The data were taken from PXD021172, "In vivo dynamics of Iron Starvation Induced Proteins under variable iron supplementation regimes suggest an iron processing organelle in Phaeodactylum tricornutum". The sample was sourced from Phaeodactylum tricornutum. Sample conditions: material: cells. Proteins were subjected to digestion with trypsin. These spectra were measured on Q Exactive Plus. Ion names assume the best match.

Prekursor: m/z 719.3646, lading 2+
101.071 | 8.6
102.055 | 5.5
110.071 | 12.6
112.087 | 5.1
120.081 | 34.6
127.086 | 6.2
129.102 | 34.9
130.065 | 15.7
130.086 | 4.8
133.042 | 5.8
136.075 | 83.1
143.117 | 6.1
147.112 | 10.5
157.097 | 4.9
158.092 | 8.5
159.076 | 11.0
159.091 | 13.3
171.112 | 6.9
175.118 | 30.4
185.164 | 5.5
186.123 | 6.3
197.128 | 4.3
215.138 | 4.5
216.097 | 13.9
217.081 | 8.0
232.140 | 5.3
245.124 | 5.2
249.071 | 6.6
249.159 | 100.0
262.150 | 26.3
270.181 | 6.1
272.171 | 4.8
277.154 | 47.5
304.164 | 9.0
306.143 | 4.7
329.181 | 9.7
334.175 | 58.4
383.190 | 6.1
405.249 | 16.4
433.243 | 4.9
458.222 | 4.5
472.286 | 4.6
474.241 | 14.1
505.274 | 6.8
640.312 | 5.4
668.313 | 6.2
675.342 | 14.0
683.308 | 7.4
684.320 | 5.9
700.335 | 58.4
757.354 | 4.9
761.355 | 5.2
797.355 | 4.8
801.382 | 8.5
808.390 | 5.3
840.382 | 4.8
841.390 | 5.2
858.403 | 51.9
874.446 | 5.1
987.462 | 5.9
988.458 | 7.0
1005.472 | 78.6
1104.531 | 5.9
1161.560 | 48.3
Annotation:
175.12	y1
232.14	y2
474.24	y4
700.34	y6
801.38	y7
858.40	y8
1005.47	y9
1104.53	y10
1161.56	y11
277.15	b2
334.18	b3
433.24	b4
158.09	y1-NH3
683.31	y6-NH3
987.46	y9-H2O
249.16	a2
405.25	a4
129.10	GV-CO internal
143.12	IG-CO internal
157.10	GV internal
159.08	GT internal
171.11	IG internal
270.18	IGV internal
304.16	GVF internal
306.14	FGT internal
101.07	imm(Q)
102.06	imm(E)
112.09	imm(R-NH3)
120.08	imm(F)
136.08	imm(Y)
988.46	y9-H2O 13C
First choice: YIGVFGTPENQGR (good)
PTMs: none
Monoisotopic mass: 1436.7048 Da
Precursor error: +6.8 ppm
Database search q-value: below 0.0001
Neutral mass: 1436.715 Da
Stretches of unproven order: Y1-I2, P8-E9, N10-Q11